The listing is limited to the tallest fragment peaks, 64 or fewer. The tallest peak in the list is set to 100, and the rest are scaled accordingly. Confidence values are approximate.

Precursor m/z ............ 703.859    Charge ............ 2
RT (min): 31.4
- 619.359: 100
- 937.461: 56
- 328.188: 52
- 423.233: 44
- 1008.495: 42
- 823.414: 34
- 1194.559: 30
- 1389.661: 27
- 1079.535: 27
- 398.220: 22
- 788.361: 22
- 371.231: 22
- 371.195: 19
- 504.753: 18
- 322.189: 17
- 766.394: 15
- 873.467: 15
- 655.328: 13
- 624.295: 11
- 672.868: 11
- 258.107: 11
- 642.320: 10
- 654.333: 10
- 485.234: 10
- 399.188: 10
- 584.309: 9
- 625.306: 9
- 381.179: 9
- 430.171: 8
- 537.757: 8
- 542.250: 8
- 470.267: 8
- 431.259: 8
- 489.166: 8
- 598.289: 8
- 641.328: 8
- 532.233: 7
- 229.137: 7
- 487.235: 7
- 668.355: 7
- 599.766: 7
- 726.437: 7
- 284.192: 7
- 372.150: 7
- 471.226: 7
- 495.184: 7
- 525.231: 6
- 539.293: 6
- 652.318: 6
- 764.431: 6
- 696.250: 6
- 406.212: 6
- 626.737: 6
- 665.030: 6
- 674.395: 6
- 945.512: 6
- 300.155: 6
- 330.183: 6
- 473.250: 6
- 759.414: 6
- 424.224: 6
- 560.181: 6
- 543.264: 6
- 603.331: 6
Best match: VLDAANGM[Oxidation]PVTFR - high, 99%
Chemical formula: C61H99N17O19S
Calculated mass: 1405.7024 Da
Intensity explained: 62%
Bond coverage: 10 of 12
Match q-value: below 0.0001
Protein: phosphoenolpyruvate--protein phosphotransferase (ptsP, A0A0H3C823)
Residues: 499-511
Organism: Caulobacter vibrioides
Order not shown by the fragments: P9-V10, F12-R13
Fragment annotation: {"int(DAA)": 258.107, "int(LDA)": 300.155, "y2": 322.189, "b3": 328.188, "int(LDAA)": 371.195, "y3-NH3": 406.212, "y3": 423.233, "b5": 470.267, "y9(2+)": 504.753, "b6": 584.309, "y5": 619.359, "b7-NH3": 624.295, "b7": 641.328, "y12(2+)": 654.333, "y7-CH4SO": 759.414, "y6": 766.394, "b8": 788.361, "y7": 823.414, "y8-CH4SO": 873.467, "y8": 937.461, "y9": 1008.495, "y10": 1079.535, "y11": 1194.559}

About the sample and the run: This sample is of Caulobacter vibrioides NA1000 origin. Experimental condition: strain: NA1000; material: whole cells. Proteins were cut into peptides with trypsin. The mass spectrometer was timsTOF Pro.